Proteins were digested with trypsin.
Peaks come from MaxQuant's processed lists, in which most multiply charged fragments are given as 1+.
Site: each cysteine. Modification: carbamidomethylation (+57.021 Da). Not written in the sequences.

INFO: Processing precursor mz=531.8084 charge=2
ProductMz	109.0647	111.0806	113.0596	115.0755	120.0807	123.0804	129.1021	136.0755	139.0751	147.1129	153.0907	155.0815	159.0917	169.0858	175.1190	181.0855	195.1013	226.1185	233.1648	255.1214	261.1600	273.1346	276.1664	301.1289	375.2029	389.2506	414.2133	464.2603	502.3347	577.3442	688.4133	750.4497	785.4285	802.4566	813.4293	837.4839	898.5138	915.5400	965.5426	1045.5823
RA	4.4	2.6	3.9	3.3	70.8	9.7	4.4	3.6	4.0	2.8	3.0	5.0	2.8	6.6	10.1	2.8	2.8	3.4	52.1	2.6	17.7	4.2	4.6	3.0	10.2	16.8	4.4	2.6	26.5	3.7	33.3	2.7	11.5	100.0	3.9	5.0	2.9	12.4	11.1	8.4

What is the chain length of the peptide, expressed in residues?
A total of 8 residues.

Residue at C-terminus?
The residue is arginine (R).

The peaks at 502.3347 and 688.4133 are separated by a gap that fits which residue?
The gap comes to 186.0786. The residue that fits is tryptophan (W), residue mass 186.0793.

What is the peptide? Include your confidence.
FLNWLLTR
Certainty: 99%

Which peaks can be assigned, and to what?
imm(F) at 120.08; imm(W) at 159.09; y(1) at 175.12; a(2) at 233.16; b(2) at 261.16; int NW-CO at 273.13; y(2) at 276.17; int NW at 301.13; b(3) at 375.20; y(3) at 389.25; int LNW at 414.21; y(4) at 502.33; y(5) at 688.41; y(6)-NH3 at 785.43; y(6) at 802.46; y(7)-NH3 at 898.51; y(7) at 915.54

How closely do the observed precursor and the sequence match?
The error is 0.0 ppm, given a calculated m/z of 531.8084.

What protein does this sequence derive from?
Probable phosphatase SPAC5H10.03 isoform X1 (LOC104248453, A0A1U7YM02, Nicotiana sylvestris), residues 234 to 241; it is shared, with other genes numbering 2.